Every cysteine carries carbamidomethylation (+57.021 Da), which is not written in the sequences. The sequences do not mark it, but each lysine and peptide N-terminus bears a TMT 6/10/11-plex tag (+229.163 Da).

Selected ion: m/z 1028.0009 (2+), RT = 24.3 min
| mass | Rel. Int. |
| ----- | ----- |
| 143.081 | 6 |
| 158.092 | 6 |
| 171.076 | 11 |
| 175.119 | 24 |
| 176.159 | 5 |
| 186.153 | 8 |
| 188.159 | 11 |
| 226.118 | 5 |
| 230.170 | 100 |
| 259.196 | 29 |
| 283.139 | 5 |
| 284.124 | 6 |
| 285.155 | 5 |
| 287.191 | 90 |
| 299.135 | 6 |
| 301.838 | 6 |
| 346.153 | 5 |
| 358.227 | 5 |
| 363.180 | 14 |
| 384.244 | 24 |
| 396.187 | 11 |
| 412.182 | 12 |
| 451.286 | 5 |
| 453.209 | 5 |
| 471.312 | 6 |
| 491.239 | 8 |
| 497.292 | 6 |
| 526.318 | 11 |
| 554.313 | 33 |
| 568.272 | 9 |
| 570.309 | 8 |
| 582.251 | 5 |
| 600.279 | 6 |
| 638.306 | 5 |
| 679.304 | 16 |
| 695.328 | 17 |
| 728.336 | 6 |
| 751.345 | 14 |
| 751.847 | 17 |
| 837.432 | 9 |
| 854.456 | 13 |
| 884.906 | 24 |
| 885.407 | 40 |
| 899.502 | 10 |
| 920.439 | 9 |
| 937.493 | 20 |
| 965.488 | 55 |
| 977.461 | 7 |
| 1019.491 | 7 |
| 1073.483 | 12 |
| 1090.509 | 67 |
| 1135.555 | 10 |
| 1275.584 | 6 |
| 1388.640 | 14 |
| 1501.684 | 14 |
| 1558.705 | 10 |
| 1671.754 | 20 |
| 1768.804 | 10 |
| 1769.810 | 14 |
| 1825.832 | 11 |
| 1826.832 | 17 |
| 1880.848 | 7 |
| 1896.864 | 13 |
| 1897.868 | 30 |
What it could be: {"GPP[Oxidation]GP[Oxidation]P[Oxidation]GQP[Oxidation]GPQGFQGMR": 0.75}
Neutral mass: 2053.987 Da
Peak identities: 143.081 internal P[Oxidation]G-CO, 158.092 y1-NH3, 171.076 internal P[Oxidation]G, 175.119 y1, 226.118 internal PQ, 230.170 tag ion, 259.196 a1, 283.139 internal GPQ, 284.124 internal P[Oxidation]GP[Oxidation], 287.191 b1, 299.135 internal P[Oxidation]GQ, 346.153 y3-NH3, 363.180 y3, 384.244 b2, 396.187 internal QP[Oxidation]GP, 412.182 internal P[Oxidation]P[Oxidation]GQ, 453.209 internal P[Oxidation]GPQG, 491.239 y4, 497.292 b3, 526.318 a4, 554.313 b4, 582.251 internal P[Oxidation]GP[Oxidation]P[Oxidation]GQ, 600.279 internal P[Oxidation]GPQGF, 638.306 y5, 695.328 y6, 751.345 y14++, 751.847 y14++ M+1, 837.432 b7, 884.906 y17++, 885.407 y17++ M+1, 920.439 y8, 937.493 a8, 965.488 b8, 977.461 y9, 1019.491 parent-NH3++, 1073.483 y10-NH3, 1090.509 y10, 1135.555 b10, 1275.584 y12, 1388.640 y13, 1501.684 y14, 1558.705 y15, 1671.754 y16, 1768.804 y17, 1769.810 y17 M+1

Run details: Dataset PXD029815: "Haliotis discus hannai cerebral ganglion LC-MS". The sample analysed here came from Haliotis discus hannai. Experimental condition: run type: fraction series; material: cerebral ganglion; time of day: 00:00 (group D) and 12:00 (group L) mixed in TMT set. Cleaved with trypsin. These are HCD spectra acquired on LTQ FT.